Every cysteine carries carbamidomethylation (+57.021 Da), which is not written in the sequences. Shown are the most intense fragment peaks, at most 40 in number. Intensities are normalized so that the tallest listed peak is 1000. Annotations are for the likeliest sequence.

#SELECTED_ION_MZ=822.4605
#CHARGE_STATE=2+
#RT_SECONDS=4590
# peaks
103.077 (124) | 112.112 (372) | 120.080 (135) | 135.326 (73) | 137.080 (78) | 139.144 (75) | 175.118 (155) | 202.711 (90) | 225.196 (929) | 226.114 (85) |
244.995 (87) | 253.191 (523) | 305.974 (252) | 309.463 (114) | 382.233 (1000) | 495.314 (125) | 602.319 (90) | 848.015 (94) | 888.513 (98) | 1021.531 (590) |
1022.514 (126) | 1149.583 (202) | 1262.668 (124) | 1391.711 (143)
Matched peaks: 382.233 [b3], 225.196 [a2], 1021.531 [y9], 253.191 [b2], 112.112 [a1], 1149.583 [y10], 175.118 [y1], 1391.711 [y12], 120.080 [immonium F], 495.314 [b4], 1262.668 [y11]
Proposed peptides: {"[Delta:H(2)C(2)]-LLELQSIGTNNFLR": "35%"}
Neutral mass: 1642.906 Da

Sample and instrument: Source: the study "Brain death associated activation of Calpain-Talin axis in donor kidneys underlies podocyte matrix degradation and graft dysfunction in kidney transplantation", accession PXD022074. The sample is from Homo sapiens. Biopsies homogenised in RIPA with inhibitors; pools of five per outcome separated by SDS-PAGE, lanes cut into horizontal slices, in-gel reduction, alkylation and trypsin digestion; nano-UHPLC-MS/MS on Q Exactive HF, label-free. Digestion protease: trypsin. Acquisition was done on Q Exactive HF.